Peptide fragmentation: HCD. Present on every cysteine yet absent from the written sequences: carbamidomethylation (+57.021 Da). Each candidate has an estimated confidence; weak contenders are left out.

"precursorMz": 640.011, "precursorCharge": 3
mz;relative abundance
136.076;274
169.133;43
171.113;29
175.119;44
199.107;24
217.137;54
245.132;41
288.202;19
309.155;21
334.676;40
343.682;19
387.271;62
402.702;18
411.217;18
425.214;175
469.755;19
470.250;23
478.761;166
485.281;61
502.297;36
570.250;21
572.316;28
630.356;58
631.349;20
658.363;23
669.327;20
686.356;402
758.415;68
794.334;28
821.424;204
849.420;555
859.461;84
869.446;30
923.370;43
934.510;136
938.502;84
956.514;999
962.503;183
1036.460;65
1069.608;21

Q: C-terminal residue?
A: Arginine (R).

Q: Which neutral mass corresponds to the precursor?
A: Evaluating 3 × (m/z − 1.00728) gives 1917.011 Da.

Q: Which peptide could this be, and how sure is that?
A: RISQSNYIPTQQDVLR [firm, 99%]

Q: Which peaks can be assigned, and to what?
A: 136.076: imm(Y), 171.113: PT-CO internal, 175.119: y_1, 199.107: PT internal, 288.202: y_2, 334.676: b_6-H2O 2+, 343.682: b_6 2+, 387.271: y_3, 425.214: b_7 2+, 469.755: y_8-H2O 2+, 470.250: y_8-NH3 2+, 478.761: y_8 2+, 485.281: b_4, 502.297: y_4, 570.250: PTQQD internal, 572.316: b_5, 630.356: y_5, 658.363: a_6, 669.327: b_6-NH3, 686.356: b_6, 758.415: y_6, 821.424: a_7, 849.420: b_7, 859.461: y_7, 934.510: a_8, 938.502: y_8-H2O, 956.514: y_8, 962.503: b_8

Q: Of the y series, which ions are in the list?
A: y1, y2, y3, y4, y5, y6, y7 and y8.

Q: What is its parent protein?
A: Guanine nucleotide-binding protein G(i) subunit alpha-3 (GNAI3, P08754), residues 161 to 176.